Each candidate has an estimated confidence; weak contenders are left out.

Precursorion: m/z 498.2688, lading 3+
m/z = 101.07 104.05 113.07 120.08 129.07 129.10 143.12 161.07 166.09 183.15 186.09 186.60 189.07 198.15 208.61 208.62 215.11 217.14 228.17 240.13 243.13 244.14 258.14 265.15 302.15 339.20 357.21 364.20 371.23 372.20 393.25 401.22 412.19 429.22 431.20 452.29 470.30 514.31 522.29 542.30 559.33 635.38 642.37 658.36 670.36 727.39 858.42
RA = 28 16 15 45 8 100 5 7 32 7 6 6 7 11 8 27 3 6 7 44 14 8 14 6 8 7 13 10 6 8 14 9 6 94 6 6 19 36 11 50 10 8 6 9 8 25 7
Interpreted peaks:
166.09 y1 +F
265.15 y2 +V
393.25 y3 +K
522.29 y4 +E
635.38 y5 +L
244.14 b2 +RS
372.20 b3 +Q
186.60 b3^2+
429.22 b4 +G
215.11 b4^2+
542.30 b5 +L
670.36 b6 +Q
727.39 b7 +G
364.20 b7^2+
858.42 b8 +M
412.19 b4-17
401.22 a4
514.31 a5
642.37 a6
161.07 int(GM-28)
186.09 int(QG)
189.07 int(GM)
228.17 int(KV)
240.13 int(EK-18)
243.13 int(LE)
258.14 int(EK)
302.15 int(GML)
339.20 int(EKV-18)
357.21 int(EKV)
371.23 int(LEK)
431.20 int(GMLE)
470.30 int(LEKV)
101.07 imm(Q)
104.05 imm(M)
120.08 imm(F)
Candidate sequences:
* RSQGLQGMLEKVF	99%
Elemental formula: C65H109N19O19S; Calculated mass: 1491.7868 Da; Precursor error: -1.5 ppm; Intensity explained: 74%; Bonds covered: 11 of 12; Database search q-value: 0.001

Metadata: Material from Macrostomum lignano was analysed. Sample conditions: strain: DV1; material: adhesive footprints. Protease: chymotrypsin. These are HCD spectra acquired on Q Exactive.